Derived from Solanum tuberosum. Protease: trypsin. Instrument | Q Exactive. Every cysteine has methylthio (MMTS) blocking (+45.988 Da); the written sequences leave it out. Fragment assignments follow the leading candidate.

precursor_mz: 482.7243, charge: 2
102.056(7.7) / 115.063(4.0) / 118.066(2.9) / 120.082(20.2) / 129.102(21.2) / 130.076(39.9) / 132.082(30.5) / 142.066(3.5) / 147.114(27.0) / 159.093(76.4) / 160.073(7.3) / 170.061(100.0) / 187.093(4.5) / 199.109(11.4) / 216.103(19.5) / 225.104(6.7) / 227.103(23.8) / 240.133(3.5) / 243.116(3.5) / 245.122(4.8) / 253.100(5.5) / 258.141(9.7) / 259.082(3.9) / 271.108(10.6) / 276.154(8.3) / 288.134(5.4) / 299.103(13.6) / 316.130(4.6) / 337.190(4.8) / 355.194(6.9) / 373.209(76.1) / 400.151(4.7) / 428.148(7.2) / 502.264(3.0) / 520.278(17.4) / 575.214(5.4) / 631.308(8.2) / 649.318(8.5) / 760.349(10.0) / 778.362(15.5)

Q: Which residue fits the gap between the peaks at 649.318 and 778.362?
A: The distance between the peaks is 129.044, which fits the residue mass of glutamate (E), 129.043.

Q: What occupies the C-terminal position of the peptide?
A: Lysine, K.

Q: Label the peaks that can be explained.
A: 147.114 is y1 +K | 276.154 is y2 +E | 373.209 is y3 +P | 520.278 is y4 +F | 649.318 is y5 +E | 778.362 is y6 +E | 316.130 is b2 +WE | 129.102 is y1-H2O | 258.141 is y2-H2O | 355.194 is y3-H2O | 502.264 is y4-H2O | 631.308 is y5-H2O | 760.349 is y6-H2O | 288.134 is a2 | 199.109 is internal PE-CO | 227.103 is internal PE | 102.056 is imm E | 120.082 is imm F | 159.093 is imm W

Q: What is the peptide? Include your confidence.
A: WEEFPEK
Chance of being right: 99%
Runners-up: none found